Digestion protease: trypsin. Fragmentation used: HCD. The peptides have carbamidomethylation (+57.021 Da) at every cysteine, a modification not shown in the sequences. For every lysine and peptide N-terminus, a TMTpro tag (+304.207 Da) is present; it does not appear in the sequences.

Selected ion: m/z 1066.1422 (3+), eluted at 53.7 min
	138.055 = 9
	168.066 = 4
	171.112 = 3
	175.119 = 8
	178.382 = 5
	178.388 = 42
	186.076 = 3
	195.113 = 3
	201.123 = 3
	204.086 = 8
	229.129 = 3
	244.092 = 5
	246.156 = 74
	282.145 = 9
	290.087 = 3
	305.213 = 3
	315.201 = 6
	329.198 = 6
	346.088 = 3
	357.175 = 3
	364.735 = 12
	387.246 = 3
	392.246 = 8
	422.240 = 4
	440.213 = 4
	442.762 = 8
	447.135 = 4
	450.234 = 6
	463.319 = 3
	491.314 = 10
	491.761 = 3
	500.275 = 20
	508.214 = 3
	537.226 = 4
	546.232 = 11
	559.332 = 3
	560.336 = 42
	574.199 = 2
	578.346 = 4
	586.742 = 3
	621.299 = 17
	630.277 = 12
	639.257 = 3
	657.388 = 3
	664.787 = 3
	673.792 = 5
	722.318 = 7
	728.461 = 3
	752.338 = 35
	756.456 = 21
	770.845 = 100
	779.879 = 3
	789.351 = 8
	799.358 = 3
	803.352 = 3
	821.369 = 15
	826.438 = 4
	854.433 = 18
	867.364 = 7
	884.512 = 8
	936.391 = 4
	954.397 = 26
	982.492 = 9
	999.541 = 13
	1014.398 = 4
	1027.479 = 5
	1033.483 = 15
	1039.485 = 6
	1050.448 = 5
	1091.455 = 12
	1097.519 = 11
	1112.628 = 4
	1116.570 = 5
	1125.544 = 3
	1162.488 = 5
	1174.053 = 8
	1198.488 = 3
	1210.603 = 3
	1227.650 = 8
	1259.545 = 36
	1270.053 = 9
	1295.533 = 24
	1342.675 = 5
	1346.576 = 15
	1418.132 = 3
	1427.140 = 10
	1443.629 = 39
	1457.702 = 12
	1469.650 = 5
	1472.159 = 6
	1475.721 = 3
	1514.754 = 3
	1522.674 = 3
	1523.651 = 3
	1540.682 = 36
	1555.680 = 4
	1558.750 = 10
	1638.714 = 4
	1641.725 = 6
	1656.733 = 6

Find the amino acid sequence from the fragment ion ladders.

Taking the precursor at m/z 1066.1422 with its charge of 3+, we get a neutral mass of 3195.405 Da.

y series, C-terminal residue first, counted from water plus a proton (19.018):
y1 175.119: +156.101 = R
y2 246.156: +71.037 = A
y 621.299: +375.143 = a stretch of undetermined residues
y 752.338: +131.039 = M
y 867.364: +115.026 = D
y 954.397: +87.033 = S
y 1091.455: +137.058 = H
y 1162.488: +71.033 = A
y 1259.545: +97.057 = P
y 1346.576: +87.031 = S
y 1443.629: +97.053 = P
y 1540.682: +97.053 = P
y 1641.725: +101.043 = T
From the last y ion to the whole peptide (MH+): 1554.69 = a stretch of undetermined residues

The b ions, taken from the N-terminus, build up from a proton (1.007):
b1 392.246: +391.239 = S with the terminal +304.21
b2 491.314: +99.068 = V
b 854.433: +363.119 = a stretch of undetermined residues
b 982.492: +128.059 = Q
b 1097.519: +115.027 = D
b 1210.603: +113.084 = L/I
b 1555.680: +345.077 = a stretch of undetermined residues
b 1656.733: +101.053 = T

Putting the steps together: SV[gap 363.119]QDL[gap 345.077]TPPSPAHSDM[gap 375.143]AR. This is not a full sequence. L stands for leucine or isoleucine, which have the same mass.

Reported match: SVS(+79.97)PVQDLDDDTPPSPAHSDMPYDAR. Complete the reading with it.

- S(+79.97)PV: calculated 363.120, observed 363.119
- DDD: calculated 345.081, observed 345.077
- PYD: calculated 375.143, observed 375.143
Peptide mass: 3195.403 Da (calculated).

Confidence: very strong
What each peak is: 770.845: y14++, 246.156: y2, 560.336: b3-H3PO4, 1443.629: y13, 1540.682: y14, 1259.545: y11, 752.338: y6, 954.397: y8, 756.456: b5-H3PO4, 854.433: b5, 621.299: y5, 1033.483: p-H3PO4+++, 1346.576: y12, 821.369: y15++, 999.541: b7-H3PO4, 630.277: y11++, 1091.455: y9, 1457.702: b11-H3PO4, 546.232: y9++, 1097.519: b7, 1427.140: b24-H3PO4++, 1558.750: b12-H3PO4, 491.314: b2, 1270.053: y23++, 982.492: b6, 282.145: int. PPS, 392.246: b1, 1174.053: b20-H3PO4++, 175.119: y1, 884.512: b6-H3PO4, 1227.650: b9-H3PO4, 867.364: y7, 722.318: y13++, 1641.725: y15, 1656.733: b12, 450.234: int. PPSPA, 1162.488: y10, 673.792: y12++, 244.092: int. QD, 1050.448: y19++, 1342.675: b10-H3PO4, 936.391: y17++, 826.438: a5, 537.226: y9-H2O++, 440.213: int. PVQD, 1555.680: b11, 1638.714: b12-H2O, 1112.628: b8-H3PO4, 447.135: int. DDDT, 346.088: int. DDD, 195.113: int. PP, 1210.603: b8, 463.319: a2, 1522.674: y14-H2O, 229.129: y2-NH3, 305.213: intact tag, 357.175: int. QDL, 639.257: int. PAHSDM, 657.388: b4-H3PO4, 664.787: y12-H2O++, 1523.651: y14-NH3, 508.214: int. PAHSD